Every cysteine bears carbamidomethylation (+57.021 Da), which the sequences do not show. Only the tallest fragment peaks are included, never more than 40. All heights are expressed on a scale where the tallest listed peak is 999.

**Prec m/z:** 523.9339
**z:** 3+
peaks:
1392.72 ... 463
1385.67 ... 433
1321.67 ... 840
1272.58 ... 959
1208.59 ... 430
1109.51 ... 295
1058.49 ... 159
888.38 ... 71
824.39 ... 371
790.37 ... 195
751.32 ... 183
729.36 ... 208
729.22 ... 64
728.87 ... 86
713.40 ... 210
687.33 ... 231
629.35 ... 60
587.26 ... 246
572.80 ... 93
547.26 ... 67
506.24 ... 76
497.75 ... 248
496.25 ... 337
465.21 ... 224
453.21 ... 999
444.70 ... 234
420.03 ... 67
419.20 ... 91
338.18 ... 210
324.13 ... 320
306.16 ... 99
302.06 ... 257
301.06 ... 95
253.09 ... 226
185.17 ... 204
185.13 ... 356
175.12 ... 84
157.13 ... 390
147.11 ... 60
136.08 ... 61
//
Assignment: LAIVDGLHGM(+15.99)QPM(+15.99)R (99%)
Chemical formula: C66H112N20O20S2; Calculated monoisotopic mass: 1568.7803 Da; Error: -0.3 ppm; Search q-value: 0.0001; Observed mass: 1568.780 Da
Marked peaks:
a2: 157.13
y1: 175.12
b2: 185.13
y3: 419.20
y7++: 444.70
y4: 547.26
y10++: 587.26
y6-CH4SO: 687.33
y13++: 728.87
y6: 751.32
y7-CH4SO: 824.39
y7: 888.38
y9: 1058.49
y10-CH4SO: 1109.51
y11-CH4SO: 1208.59
y11: 1272.58
y12-CH4SO: 1321.67
y12: 1385.67

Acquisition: The study's record names Spodoptera frugiperda and Trichoplusia ni. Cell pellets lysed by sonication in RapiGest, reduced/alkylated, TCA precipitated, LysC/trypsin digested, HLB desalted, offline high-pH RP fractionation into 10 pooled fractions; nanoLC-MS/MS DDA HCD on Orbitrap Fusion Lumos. Conditions of this sample: strain: High Five; material: cells; extract: tryptic peptides, high pH reversed-phase prefractionated; method: MaxQuant Andromeda peak list, HCD FTMS. The peptides come from proteins digested with trypsin. The software merged each recognised isotope cluster into one peak at charge 1.